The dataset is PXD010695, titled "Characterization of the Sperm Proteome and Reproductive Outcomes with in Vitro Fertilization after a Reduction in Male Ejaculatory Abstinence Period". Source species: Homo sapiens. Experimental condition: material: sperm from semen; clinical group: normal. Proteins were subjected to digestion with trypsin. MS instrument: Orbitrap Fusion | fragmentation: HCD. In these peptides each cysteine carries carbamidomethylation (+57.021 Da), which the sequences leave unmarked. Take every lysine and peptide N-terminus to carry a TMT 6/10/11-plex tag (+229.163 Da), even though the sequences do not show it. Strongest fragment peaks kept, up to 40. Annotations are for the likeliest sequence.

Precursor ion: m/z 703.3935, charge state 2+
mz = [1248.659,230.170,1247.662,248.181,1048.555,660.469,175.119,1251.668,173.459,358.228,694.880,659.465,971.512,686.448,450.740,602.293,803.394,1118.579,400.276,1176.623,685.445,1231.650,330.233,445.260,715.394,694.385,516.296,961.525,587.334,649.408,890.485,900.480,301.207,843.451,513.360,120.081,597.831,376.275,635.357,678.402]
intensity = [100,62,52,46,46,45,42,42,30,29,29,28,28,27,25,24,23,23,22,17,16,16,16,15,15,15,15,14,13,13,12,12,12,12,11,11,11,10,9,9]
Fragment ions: y1 = 175.119, y8 = 890.485, y9 = 961.525, y10 = 1048.555, b1 = 358.228, b2 = 445.260, b3 = 516.296, b4 = 587.334, b5 = 715.394, b6 = 843.451, b7 = 900.480, b8 = 971.512, b9 = 1118.579, a1 = 330.233, precursor-H2O^2+ = 694.385, precursor-NH3^2+ = 694.880, imm(F) = 120.081, whole tag = 230.170
Rank 1: QSAAQQGAFLR
How sure: 99%
Calculated mass: 1404.7677 Da
Backbone bonds with an ion: 10 of 10
Protein's organism: Homo sapiens
Measured neutral mass: 1404.772 Da
Residues the ladder does not order: none